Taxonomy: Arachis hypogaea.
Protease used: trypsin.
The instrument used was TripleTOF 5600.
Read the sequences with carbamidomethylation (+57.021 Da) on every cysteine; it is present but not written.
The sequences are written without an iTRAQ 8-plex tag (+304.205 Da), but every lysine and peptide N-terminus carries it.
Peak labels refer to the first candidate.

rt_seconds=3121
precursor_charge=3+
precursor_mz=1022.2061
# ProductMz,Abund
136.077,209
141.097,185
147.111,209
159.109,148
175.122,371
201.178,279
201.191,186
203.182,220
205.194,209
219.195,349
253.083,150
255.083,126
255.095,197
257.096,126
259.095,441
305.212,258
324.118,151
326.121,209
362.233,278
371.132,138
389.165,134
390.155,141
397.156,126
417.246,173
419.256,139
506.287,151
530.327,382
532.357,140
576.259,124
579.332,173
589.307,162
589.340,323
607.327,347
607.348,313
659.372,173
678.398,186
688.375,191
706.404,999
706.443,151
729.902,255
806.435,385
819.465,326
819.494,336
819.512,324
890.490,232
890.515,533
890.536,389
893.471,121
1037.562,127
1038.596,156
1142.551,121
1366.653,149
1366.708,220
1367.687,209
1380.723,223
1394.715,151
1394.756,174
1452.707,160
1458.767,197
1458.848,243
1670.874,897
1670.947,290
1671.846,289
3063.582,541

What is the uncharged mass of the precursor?
3063.596 Da, where the mass equals 3 times (m/z − 1.00728).

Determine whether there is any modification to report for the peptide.
No, none to report.

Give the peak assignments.
175.122 -> y1; 417.246 -> y3; 530.327 -> y4; 659.372 -> y5; 806.435 -> y6; 1458.848 -> y9; 1670.874 -> y11; 893.471 -> y12^2+; 362.233 -> b1; 419.256 -> b2; 506.287 -> b3; 607.327 -> b4; 706.404 -> b5; 819.494 -> b6; 890.515 -> b7; 1394.756 -> b11; 136.077 -> Y immonium; 305.212 -> tag ion

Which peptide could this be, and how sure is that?
GGSTVIAFIEDPDGYKFELLER
Est. probability: 99%